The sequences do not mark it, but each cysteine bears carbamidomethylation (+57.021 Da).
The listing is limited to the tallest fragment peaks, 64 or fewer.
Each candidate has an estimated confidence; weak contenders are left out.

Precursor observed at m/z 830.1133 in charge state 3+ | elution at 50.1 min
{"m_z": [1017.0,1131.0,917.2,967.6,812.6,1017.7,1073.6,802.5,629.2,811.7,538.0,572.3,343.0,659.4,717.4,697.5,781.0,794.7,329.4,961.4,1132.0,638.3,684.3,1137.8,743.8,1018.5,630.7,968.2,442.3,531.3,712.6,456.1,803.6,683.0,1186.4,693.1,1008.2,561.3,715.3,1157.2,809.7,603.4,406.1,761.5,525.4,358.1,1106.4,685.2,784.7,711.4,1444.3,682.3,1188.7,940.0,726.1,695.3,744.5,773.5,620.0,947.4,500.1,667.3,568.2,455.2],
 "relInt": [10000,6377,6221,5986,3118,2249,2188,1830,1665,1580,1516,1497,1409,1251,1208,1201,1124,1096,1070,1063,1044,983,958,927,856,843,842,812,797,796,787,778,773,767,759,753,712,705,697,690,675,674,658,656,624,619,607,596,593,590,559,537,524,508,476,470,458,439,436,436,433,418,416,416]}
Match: INDIVTPADAYLEELKTELNVK (0.90)
Formula: C111H182N26O38 | Calculated monoisotopic mass: 2487.3108 Da | Error: +2.9 ppm | Bonds covered: 5 of 21 | Precursor neutral mass: 2487.318 Da
Matched peaks:
* 343.0 = b3
* 456.1 = b4
* 638.3 = b6-H2O
* 917.2 = y16^2
* 967.6 = y17^2
* 1017.0 = y18^2
* 1073.6 = y9 or y19^2
* 1131.0 = y20^2

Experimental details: The study's record names Acetobacterium wieringae and Anaerotignum neopropionicum DSM 3847. Sample conditions: strain: Acetobacterium wieringae strain JM + Anaerotignum neopropionicum DSM 3847; material: cell pellet; treatment: carbon monoxide with 20 mM acetate; medium: basal medium with 1 mM formate, 0.1 g/L yeast extract, 20 mM acetate, CO/N2/CO2 (50:30:20) headspace; time: day 4; extract: SDS lysate, in-gel trypsin digest; fraction: gel slice 1. Digestion protease: trypsin. Run on LTQ Orbitrap, fragmented with CID. Fragment m/z values are accurate only to about 0.5.